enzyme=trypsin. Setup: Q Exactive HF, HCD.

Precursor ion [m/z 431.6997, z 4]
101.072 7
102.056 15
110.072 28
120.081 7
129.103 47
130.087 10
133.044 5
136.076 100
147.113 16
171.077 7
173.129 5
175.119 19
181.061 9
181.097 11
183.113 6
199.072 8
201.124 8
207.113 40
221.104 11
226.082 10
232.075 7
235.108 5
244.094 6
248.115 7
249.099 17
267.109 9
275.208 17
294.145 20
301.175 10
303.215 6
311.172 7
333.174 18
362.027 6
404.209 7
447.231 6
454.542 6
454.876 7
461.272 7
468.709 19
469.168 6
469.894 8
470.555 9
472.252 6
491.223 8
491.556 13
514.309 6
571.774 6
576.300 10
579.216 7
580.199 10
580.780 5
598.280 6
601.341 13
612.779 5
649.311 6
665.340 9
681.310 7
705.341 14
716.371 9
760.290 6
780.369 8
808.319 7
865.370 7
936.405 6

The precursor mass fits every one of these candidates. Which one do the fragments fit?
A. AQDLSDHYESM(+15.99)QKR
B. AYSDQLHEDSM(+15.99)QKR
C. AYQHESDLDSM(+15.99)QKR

C fits best.

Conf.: near certain
Peak labels: 101.072 immonium Q | 102.056 immonium E | 110.072 immonium H | 136.076 immonium Y | 175.119 y1 | 207.113 a2 | 235.108 b2 | 301.175 y5-CH4SO++ | 303.215 y2 | 333.174 y5++ | 447.231 y7++ | 454.542 y11+++ | 454.876 y11+++ isotope | 469.168 HESD internal | 514.309 y4-CH4SO | 580.780 y10-CH4SO++ | 601.341 y5-CH4SO | 612.779 y10++ | 649.311 y11-CH4SO++ | 665.340 y5 | 681.310 y11++ | 716.371 y6-CH4SO | 780.369 y6